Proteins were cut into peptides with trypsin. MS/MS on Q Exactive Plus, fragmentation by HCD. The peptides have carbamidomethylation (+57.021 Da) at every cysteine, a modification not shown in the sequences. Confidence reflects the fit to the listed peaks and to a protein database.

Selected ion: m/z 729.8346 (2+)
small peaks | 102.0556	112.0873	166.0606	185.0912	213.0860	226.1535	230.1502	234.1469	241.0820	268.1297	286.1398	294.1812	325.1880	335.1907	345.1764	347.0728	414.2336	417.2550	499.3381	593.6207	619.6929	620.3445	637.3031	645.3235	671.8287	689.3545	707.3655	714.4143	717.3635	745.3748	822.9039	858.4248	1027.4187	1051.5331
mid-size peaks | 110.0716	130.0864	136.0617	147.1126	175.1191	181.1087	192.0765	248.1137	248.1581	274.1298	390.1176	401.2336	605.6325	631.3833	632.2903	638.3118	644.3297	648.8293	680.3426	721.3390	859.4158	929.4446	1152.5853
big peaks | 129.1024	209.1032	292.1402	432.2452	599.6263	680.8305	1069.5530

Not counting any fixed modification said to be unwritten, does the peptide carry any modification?
Yes, it is modified: phosphorylation on T3.

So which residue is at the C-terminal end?
It is lysine (K).

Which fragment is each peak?
147.1126 y1 | 248.1581 y2 | 335.1907 y3 | 432.2452 y4 | 644.3297 y6 | 745.3748 y7 | 859.4158 y8 | 1069.5530 y10 | 209.1032 b2 | 390.1176 b3 | 1027.4187 b9 | 129.1024 y1-H2O | 130.0864 y1-NH3 | 230.1502 y2-H2O | 414.2336 y4-H2O | 1051.5331 y10-H2O | 1152.5853 y11-H3PO4 | 645.3235 y12-H3PO4²⁺ | 292.1402 b3-H3PO4 | 717.3635 b7-H3PO4 | 929.4446 b9-H3PO4 | 181.1087 a2 | 185.0912 internal PS | 213.0860 internal PD | 268.1297 internal PST-H2O | 286.1398 internal PST | 325.1880 internal PLN | 638.3118 internal PLNTPD | 110.0716 Imm-H

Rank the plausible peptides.
AHT(ph)PLNTPDPSTK
P(correct): 99%